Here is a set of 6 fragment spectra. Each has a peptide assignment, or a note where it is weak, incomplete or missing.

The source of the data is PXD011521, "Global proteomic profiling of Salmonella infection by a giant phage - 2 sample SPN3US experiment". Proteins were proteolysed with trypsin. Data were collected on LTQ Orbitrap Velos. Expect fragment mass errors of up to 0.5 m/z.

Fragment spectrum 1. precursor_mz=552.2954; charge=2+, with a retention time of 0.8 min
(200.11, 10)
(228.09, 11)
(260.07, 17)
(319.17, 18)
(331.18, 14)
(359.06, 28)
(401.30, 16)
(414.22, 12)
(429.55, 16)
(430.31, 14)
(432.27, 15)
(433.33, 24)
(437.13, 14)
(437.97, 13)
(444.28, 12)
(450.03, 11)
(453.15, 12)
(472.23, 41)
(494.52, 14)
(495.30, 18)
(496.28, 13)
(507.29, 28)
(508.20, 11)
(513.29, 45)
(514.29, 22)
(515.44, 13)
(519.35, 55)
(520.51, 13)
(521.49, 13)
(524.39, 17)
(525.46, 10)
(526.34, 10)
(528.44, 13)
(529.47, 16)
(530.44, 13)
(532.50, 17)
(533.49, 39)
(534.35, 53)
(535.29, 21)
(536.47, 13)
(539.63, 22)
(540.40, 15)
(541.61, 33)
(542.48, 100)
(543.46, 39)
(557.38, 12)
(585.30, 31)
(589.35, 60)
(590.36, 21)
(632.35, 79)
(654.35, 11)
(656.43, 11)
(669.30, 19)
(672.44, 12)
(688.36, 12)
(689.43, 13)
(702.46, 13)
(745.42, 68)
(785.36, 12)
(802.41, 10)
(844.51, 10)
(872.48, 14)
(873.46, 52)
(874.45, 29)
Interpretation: SGDVIISLN[Deamidated]GK
Certainty: 0.95
Molecular formula: C47H82N12O18
Precursor mass error: -9.7 ppm
Precursor neutral mass: 1102.576 Da
Matched peaks: 632.35: y6, 745.42: y7, 519.35: y5, 472.23: b5, 585.30: b6, 359.06: b4, 319.17: y3, 260.07: b3, 432.27: y4, 331.18: a4, 520.51: y5 M+1, 672.44: b7, 785.36: b8, 414.22: y4-H2O, 654.35: b7-H2O, 844.51: y8

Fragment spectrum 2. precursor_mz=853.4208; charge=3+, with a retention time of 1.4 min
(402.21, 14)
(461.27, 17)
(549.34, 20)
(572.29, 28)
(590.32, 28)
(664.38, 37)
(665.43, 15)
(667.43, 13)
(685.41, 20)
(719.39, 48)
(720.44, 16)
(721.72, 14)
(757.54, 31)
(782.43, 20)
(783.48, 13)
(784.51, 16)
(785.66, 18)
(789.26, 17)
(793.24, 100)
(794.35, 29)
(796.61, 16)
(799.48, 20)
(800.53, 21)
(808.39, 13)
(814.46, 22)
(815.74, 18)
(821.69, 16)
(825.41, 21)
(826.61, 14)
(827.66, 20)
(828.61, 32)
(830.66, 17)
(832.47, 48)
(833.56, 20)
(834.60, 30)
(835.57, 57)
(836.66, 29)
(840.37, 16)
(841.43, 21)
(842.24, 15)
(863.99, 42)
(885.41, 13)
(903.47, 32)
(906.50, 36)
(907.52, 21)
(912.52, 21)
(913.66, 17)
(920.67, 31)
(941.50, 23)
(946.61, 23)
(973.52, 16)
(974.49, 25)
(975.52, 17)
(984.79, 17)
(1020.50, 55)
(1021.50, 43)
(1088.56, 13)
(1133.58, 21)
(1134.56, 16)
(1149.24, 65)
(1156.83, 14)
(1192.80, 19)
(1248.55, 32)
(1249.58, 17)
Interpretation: VTQQNASLVE[Methyl]ESAAAAAALEEQASR
Certainty: 0.20
Runners-up: VTQQNASLVEE[Methyl]SAAAAAALEEQASR [0.20]
Localization is not certain.
Precursor neutral mass: 2557.241 Da
Matched peaks (top candidate): 793.24: b16++, 1149.24: b23++, 832.47: y7, 719.39: y6, 863.99: b18++, 828.61: b17++, 903.47: y8, 920.67: b19++, 757.54: b15++, 572.29: y5-H2O, 590.32: y5, 974.49: y9, 941.50: b9, 814.46: y7-H2O or a8, 825.41: b8-NH3, 833.56: y7 M+1, 1192.80: b24++, 975.52: y9 M+1, 461.27: y4, 720.44: y6 M+1, 826.61: b8-NH3 M+1

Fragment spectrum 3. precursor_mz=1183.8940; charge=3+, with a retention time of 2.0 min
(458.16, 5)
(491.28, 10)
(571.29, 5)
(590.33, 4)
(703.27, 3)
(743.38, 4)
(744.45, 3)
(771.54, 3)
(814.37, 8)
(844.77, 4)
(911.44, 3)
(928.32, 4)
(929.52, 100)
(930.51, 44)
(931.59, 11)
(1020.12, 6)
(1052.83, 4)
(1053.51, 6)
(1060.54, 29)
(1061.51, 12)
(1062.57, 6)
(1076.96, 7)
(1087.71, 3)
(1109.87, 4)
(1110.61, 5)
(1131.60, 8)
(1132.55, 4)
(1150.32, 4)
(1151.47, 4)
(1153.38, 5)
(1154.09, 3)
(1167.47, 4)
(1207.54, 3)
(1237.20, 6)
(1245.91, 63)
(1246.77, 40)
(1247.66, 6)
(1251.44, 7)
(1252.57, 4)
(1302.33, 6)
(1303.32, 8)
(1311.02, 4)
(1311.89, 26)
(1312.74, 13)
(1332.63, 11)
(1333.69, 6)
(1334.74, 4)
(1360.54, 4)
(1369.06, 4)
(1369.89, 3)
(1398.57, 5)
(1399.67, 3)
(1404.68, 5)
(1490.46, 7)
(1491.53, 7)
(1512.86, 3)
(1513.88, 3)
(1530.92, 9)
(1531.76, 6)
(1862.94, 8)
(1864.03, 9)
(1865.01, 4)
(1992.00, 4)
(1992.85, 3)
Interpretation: C[Carbamidomethyl]WQ[Ammonia-loss]LGDANPILFIHDVGAGGLSNAMPELVSDGGR
Certainty: 0.70
Precursor neutral mass: 3548.660 Da
Matched peaks: 929.52: y9, 1245.91: b24++, 930.51: y9 M+1, 1060.54: y10, 1311.89: y26++, 1061.51: y10 M+1, 1332.63: y13, 491.28: y5, 1864.03: b16 M+1, 1131.60: y11, 814.37: b7, 1862.94: b16, 1490.46: y30++, 1333.69: y13 M+1, 1020.12: y21++, 1398.57: b12, 458.16: b3, 571.29: b4, 928.32: b8, 743.38: b6, 1150.32: y23++, 590.33: y6, 1132.55: y11 M+1, 1399.67: b12 M+1, 703.27: y7

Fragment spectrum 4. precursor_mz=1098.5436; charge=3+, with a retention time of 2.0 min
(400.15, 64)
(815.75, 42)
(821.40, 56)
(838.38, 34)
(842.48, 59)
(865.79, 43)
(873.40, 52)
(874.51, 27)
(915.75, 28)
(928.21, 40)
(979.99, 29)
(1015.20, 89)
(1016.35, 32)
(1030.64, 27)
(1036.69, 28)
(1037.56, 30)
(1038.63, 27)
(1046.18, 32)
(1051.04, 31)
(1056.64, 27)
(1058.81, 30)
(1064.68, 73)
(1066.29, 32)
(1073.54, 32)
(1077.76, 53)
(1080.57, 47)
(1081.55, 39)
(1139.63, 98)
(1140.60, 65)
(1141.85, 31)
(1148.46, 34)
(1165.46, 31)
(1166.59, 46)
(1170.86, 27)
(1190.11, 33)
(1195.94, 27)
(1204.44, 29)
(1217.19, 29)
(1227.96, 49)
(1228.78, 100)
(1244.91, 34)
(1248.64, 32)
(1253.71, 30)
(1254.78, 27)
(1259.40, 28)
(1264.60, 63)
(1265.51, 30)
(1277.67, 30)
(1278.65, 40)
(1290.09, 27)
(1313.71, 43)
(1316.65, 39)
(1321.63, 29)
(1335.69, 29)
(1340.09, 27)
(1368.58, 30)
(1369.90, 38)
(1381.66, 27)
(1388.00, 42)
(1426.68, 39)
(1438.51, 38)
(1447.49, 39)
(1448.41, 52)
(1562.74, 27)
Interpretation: GVSFFNSVGGNVVAQVTGM[Oxidation]GDNPSLSELIGPVK as its M+1 isotope
Certainty: 0.30
Runners-up: GVS[Formyl]FFSSVGGNVVAQVTGM[Oxidation]GDNPSLSELIGPVK [0.15]; GVSFFS[Formyl]SVGGNVVAQVTGM[Oxidation]GDNPSLSELIGPVK [0.15]; GVSFFSS[Formyl]VGGNVVAQVTGM[Oxidation]GDNPSLSELIGPVK [0.15]
Precursor neutral mass: 3292.609 Da (M+1 peak)
Matched peaks (top candidate): 1139.63: y11, 1015.20: y20++, 1064.68: y21++, 1140.60: y11 M+1, 400.15: y4, 1264.60: b13, 842.48: y8, 1077.76: b22++, 1227.96: y25++, 865.79: y17++, 815.75: y16++, 1447.49: b29++, 838.38: b8, 1066.29: b11, 1165.46: b12, 1368.58: y13, 1253.71: y12, 1277.67: y26++, 1265.51: b13 M+1, 1217.19: b25-H2O++, 1321.63: y27++, 1335.69: b14, 979.99: y19++, 915.75: y18++, 1381.66: b28-H2O++, 1254.78: y12 M+1, 1170.86: y23++, 1562.74: b16

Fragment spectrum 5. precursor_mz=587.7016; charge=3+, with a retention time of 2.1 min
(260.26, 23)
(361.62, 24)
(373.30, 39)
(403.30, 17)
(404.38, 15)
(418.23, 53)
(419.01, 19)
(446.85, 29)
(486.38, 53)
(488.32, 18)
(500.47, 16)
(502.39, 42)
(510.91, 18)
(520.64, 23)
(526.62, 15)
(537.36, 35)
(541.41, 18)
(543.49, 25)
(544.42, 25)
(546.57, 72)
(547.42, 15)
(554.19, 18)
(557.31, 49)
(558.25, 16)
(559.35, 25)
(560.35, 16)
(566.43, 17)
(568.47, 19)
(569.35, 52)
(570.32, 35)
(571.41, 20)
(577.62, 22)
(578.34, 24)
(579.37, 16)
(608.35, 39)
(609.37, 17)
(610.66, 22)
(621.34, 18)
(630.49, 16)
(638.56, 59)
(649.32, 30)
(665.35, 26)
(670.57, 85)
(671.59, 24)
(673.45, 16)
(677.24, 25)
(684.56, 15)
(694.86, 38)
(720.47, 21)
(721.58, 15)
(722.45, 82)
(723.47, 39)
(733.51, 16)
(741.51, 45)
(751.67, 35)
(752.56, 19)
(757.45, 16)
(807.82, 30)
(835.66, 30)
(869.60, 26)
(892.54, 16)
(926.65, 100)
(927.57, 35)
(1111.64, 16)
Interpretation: [Delta:H(2)C(2)]-VAVLGAAGGIGQALALLLK
Certainty: 0.75
Precursor neutral mass: 1760.083 Da
Matched peaks: 926.65: y9, 670.57: y6, 722.45: b9, 546.57: b13++, 638.56: b15++, 418.23: b10++, 486.38: y4, 557.31: y5, 741.51: y7, 723.47: b9 M+1, 608.35: b7, 373.30: y3, 694.86: b16++, 751.67: b17++, 927.57: y9 M+1, 537.36: b6, 807.82: b18++, 835.66: b10, 446.85: b11++, 665.35: b8, 869.60: y8, 677.24: y15++, 671.59: y6 M+1, 520.64: y10++, 260.26: y2, 577.62: y12++, 510.91: b12++, 609.37: b7 M+1, 558.25: y5 M+1, 733.51: y16++, 892.54: b11

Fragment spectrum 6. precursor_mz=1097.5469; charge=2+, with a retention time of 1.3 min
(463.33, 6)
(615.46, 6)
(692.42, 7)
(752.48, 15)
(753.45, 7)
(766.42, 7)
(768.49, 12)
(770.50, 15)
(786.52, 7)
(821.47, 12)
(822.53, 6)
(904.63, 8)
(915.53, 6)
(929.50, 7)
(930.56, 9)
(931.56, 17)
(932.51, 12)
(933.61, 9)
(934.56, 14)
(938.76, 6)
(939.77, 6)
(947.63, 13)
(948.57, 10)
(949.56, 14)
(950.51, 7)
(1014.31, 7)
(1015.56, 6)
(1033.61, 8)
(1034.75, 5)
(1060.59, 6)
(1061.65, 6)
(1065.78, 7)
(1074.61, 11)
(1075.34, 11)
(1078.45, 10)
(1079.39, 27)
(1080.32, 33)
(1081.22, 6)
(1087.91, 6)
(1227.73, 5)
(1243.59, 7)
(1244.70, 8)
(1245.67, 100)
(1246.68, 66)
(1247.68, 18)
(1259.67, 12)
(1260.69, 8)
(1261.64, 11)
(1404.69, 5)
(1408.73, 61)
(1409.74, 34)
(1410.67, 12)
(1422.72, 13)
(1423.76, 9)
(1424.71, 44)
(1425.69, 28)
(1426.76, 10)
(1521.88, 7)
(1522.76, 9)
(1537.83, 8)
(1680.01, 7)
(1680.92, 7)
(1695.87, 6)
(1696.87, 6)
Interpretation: W[Oxidation]LAQGTIYPDVIESAASATGK
Certainty: 0.50
Precursor neutral mass: 2193.079 Da
Matched peaks: 1245.67: y13, 1246.68: y13 M+1, 1408.73: y14, 1409.74: y14 M+1, 931.56: b8-H2O, 752.48: y15-H2O++, 934.56: y10, 949.56: b8, 821.47: y9, 768.49: b7-H2O, 1033.61: y11, 1260.69: b11, 904.63: y18++, 1521.88: y15, 786.52: b7, 1680.01: y17, 692.42: y8, 950.51: b8 M+1, 1243.59: b11-NH3, 1680.92: y17 M+1, 822.53: y9 M+1, 463.33: y5, 1034.75: y11 M+1, 1227.73: y13-H2O